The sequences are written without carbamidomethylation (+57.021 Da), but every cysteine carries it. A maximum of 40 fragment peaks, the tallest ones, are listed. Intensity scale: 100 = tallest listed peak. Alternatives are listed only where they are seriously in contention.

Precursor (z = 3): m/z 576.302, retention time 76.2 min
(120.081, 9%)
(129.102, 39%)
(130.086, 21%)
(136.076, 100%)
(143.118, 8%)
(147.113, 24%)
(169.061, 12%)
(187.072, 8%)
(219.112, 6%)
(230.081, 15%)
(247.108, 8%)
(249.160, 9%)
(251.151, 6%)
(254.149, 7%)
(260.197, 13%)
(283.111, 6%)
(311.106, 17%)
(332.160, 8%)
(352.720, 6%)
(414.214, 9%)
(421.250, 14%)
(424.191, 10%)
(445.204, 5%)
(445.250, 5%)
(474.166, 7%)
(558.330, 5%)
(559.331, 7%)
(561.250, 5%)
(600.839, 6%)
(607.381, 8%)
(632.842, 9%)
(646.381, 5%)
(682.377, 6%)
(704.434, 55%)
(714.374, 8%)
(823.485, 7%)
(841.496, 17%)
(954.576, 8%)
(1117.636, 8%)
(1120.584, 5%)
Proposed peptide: EGLYM(+15.99)YLHPSFLLK
Confidence: near certain
Mods: oxidation on M5; Chemical formula: C83H123N17O21S; Intensity explained: 86%; Cleavages seen: 10 of 13; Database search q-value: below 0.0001; Species: Dreissena polymorpha; Measured neutral mass: 1725.884 Da; Stretches of unproven order: E1-G2, S10-L12
Annotated peaks: [(120.081, "Imm-F"), (129.102, "y1-H2O+"), (130.086, "y1-NH3+"), (136.076, "Imm-Y"), (147.113, "y1+"), (169.061, "b2-H2O+"), (187.072, "b2+"), (251.151, "int(LH)"), (260.197, "y2+"), (283.111, "int(YM(+15.99)-CO)"), (311.106, "int(YM(+15.99))"), (332.160, "int(PSF)"), (352.720, "y6++"), (414.214, "int(YLH)"), (421.250, "y7++"), (424.191, "int(LYM(+15.99))"), (445.204, "b4-H2O+"), (474.166, "int(YM(+15.99)Y)"), (558.330, "int(PSFLL)"), (561.250, "int(M(+15.99)YLH)"), (600.839, "y10-CH4SO++"), (607.381, "y5+"), (632.842, "y10++"), (682.377, "y11-CH4SO++"), (704.434, "y6+"), (714.374, "y11++"), (823.485, "y7-H2O+"), (841.496, "y7+"), (954.576, "y8+"), (1117.636, "y9+")]

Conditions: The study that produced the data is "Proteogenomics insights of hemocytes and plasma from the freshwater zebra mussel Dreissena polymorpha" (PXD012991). The sample under study is from Dreissena polymorpha. Digestion protease: trypsin. The peptides were measured on Q Exactive.